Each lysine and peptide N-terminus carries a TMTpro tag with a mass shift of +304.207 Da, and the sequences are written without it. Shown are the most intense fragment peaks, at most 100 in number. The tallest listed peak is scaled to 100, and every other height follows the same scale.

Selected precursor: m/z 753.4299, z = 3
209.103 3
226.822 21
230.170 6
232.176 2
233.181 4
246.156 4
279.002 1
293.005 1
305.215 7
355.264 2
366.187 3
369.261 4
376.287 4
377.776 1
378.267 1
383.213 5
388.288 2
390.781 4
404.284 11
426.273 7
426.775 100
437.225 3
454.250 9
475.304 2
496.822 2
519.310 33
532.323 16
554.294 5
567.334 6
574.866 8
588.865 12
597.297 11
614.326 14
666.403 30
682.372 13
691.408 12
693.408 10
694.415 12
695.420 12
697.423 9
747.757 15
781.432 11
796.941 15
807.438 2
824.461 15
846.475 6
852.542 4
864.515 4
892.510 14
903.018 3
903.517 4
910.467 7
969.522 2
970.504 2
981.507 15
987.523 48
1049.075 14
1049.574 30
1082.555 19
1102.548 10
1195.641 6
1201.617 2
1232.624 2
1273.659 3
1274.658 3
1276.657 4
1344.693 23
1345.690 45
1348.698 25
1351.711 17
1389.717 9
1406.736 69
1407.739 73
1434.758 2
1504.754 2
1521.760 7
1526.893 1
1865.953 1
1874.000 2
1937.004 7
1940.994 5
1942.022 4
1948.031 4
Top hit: KDPNLTAEDVIAHAR
Probability correct: 99%
Alternative assignments: none close
Formula: C86[13C]14H166N24[15N]4O30
Mass error: +0.1 ppm
Matched intensity: 48%
Protein match: Long-chain-fatty-acid--CoA ligase (fadD, Q6MM42)
Assignments: 426.775 (b2^2+), 1407.739 (y13 13C), 1406.736 (y13), 666.403 (y6), 1082.555 (y10), 532.323 (b4^2+), 796.941 (b9^2+), 981.507 (y9), 747.757 (precursor-NH3^3+), 588.865 (b5^2+), 781.432 (y7), 1389.717 (y13-NH3), 454.250 (y4), 1521.760 (y14), 305.215 (intact tag), 910.467 (y8), 846.475 (b10^2+), 567.334 (y5), 1195.641 (y11), 383.213 (y3), 852.542 (b2), 903.517 (b11^2+ 13C), 369.261 (b1^2+), 246.156 (y2), 366.187 (y3-NH3), 903.018 (b11^2+), 437.225 (y4-NH3), 475.304 (b3^2+)

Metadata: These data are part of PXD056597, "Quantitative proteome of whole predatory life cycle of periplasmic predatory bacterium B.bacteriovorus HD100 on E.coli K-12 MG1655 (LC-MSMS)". The sample was sourced from Bdellovibrio bacteriovorus HD100. Sample details: strain: HD100 and K-12 MG1655; material: cell pellet; genotype: wild type; medium: Ca/HEPES buffer. The proteins underwent trypsin digestion. MS instrument: Orbitrap Fusion Lumos.